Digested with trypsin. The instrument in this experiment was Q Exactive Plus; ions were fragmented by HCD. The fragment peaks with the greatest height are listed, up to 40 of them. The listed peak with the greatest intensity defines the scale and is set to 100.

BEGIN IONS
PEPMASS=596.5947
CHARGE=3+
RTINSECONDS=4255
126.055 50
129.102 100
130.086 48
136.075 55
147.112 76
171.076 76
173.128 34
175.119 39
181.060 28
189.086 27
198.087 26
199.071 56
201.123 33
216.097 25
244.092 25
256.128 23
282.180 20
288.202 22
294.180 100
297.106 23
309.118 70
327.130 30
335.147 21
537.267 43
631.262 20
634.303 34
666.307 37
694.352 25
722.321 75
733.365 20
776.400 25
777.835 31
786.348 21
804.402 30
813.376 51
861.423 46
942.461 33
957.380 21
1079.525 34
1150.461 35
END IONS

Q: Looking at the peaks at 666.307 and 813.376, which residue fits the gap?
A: The observed gap, 147.069, agrees with the residue mass of phenylalanine (F), 147.068.

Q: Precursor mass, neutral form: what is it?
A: Using (m/z − 1.00728) × 3, the mass is 1786.762 Da.

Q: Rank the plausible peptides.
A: ESQSEREEFENEFK
Estimated probability: 99%

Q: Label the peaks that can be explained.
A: 129.102 [y1-H2O], 130.086 [y1-NH3], 147.112 [y1], 189.086 [a2], 199.071 [b2-H2O], 294.180 [y2], 327.130 [b3-H2O], 537.267 [y4], 666.307 [y5], 722.321 [y11 2+], 777.835 [y12-NH3 2+], 786.348 [y12 2+], 813.376 [y6], 957.380 [b8-H2O]

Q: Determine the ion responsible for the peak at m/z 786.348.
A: The ion y12 2+ accounts for m/z 786.348: the last 12 residues (QSEREEFENEFK), charge 2+.

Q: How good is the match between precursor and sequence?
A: Calc. m/z 596.5955, error -1.3 ppm.